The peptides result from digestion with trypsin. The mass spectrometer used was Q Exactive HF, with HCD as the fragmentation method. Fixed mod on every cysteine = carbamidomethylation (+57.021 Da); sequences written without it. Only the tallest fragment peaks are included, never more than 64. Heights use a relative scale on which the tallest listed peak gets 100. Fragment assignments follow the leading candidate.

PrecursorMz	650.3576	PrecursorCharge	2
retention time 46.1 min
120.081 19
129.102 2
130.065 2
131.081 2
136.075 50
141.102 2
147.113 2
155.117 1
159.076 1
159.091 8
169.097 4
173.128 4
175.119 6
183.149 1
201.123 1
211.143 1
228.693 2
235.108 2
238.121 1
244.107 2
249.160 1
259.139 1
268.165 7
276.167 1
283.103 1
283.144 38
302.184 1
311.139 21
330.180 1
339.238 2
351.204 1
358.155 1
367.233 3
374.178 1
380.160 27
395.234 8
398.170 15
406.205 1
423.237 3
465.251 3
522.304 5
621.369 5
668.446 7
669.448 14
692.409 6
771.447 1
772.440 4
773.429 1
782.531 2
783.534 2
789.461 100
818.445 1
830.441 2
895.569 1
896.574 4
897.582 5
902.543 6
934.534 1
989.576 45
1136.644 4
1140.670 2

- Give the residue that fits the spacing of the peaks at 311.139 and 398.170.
  The difference is 87.031, which corresponds to serine (S), residue mass 87.032.

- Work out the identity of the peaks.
  y1 +R (175.12), y2 +T (276.17), y3 +F (423.24), y4 +V (522.30), y5 +V (621.37), y6 +A (692.41), y7 +P (789.46), y7^2+ (395.23), y8 +L (902.54), y9 +S (989.58), y10 +F (1136.64), b2 +YF (311.14), b3 +S (398.17), y2-NH3 (259.14), y3-NH3 (406.21), y5-H2O^2+ (302.18), y7-H2O (771.45), y7-NH3 (772.44), b3-H2O (380.16), a2 (283.14), internal PA-CO (141.10), internal PA (169.10), internal SL-CO (173.13), internal LP-CO (183.15), internal SL (201.12), internal LP (211.14), internal FS (235.11), internal PAV (268.17), internal PAVV (367.23), immonium F (120.08), immonium Y (136.08)

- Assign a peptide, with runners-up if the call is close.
  YFSLPAVVFTR - 0.99

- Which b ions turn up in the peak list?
  b2 and b3.

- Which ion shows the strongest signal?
  Assignment for m/z 789.461: y7, i.e. the last 7 residues (PAVVFTR), charge 1+.